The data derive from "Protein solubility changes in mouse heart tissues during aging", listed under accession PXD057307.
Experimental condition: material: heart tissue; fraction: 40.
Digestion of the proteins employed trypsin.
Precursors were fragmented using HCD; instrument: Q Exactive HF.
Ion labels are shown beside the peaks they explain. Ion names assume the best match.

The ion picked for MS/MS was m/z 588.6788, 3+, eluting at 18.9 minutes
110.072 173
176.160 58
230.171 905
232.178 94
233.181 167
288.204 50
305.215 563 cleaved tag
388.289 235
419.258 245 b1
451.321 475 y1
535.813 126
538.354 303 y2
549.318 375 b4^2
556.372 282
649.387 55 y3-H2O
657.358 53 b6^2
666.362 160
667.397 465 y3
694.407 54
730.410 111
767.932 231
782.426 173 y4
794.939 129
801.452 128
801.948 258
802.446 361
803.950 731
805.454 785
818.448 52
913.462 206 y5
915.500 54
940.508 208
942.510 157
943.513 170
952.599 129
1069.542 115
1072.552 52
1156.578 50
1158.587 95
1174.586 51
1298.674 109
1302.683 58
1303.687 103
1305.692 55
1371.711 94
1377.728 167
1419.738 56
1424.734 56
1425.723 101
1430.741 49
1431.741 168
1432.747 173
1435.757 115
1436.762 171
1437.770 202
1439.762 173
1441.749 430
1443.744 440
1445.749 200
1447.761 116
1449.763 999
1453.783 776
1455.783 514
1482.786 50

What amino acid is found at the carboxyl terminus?
Lysine, written K.

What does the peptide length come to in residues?
It contains 7 residues.

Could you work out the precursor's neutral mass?
A neutral mass of 1763.015 Da follows from (m/z − 1.00728) × 3.

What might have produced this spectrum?
#1 [TMTpro]-NK[TMTpro]MDESK[TMTpro] (confidence 99%)

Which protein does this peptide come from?
Talin-1 (Tln1, P26039), residues 534 to 540.